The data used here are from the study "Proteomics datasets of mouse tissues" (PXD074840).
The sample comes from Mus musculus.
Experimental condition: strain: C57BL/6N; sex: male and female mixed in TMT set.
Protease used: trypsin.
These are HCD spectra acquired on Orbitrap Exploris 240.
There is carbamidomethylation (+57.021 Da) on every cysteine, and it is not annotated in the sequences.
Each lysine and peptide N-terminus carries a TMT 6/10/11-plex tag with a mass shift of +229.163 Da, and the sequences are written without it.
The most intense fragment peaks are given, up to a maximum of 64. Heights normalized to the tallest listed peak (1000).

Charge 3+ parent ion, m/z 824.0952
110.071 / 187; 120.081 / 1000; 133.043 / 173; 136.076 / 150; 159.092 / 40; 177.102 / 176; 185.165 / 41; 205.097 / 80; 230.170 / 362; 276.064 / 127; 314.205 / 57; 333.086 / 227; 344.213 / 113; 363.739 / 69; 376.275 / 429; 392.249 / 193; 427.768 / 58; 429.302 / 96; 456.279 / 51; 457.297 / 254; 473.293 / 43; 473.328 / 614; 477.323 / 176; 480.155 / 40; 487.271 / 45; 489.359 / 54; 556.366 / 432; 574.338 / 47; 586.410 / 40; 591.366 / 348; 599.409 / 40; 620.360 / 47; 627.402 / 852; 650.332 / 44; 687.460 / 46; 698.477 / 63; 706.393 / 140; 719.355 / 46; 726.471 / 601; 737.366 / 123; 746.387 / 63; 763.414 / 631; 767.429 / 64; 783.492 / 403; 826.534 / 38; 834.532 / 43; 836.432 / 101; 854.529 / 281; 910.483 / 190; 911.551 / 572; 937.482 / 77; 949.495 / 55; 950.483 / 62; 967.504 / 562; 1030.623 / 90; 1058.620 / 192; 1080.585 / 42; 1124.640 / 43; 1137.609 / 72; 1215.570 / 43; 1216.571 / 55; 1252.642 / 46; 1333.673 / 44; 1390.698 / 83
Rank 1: NIVAVGAGFCDGLGFGDNTK
Est. probability: 0.99
PTMs: only the fixed ones | Formula: C103[13C]8H174N26[15N]2O33S | Mass error: -3.6 ppm | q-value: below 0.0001 | Taxon: Mus musculus | Measured neutral mass: 2469.264 Da
Fragment annotation:
  376.275 y(1)+
  477.323 y(2)+
  591.366 y(3)+
  706.393 y(4)+
  763.414 y(5)+
  910.483 y(6)+
  967.504 y(7)+
  1080.585 y(8)+
  1137.609 y(9)+
  1252.642 y(10)+
  344.213 b(1)+
  457.297 b(2)+
  556.366 b(3)+
  627.402 b(4)+
  726.471 b(5)+
  783.492 b(6)+
  854.529 b(7)+
  911.551 b(8)+
  1058.620 b(9)+
  1333.673 b(11)+
  1390.698 b(12)+
  574.338 y(3)-NH3+
  746.387 y(5)-NH3+
  949.495 y(7)-H2O+
  950.483 y(7)-NH3+
  429.302 a(2)+
  599.409 a(4)+
  698.477 a(5)+
  826.534 a(7)+
  1030.623 a(9)+
  177.102 GF-CO internal
  205.097 GF internal
  276.064 CD internal
  333.086 CDG internal
  480.155 GFCD internal
  120.081 immonium F
  133.043 immonium C(cam)
  230.170 intact tag
Likely also present: AGEYSVTYDGFNTFTIPK (3+, m/z 823.43): y(2)+ 473.328, b(3)+ 487.271, y(3)+ 586.410, b(4)+ 650.332, y(4)+ 687.460, b(5)+ 737.366, y(5)+ 834.532, b(6)+ 836.432, b(7)+ 937.482, b(9)+ 1215.570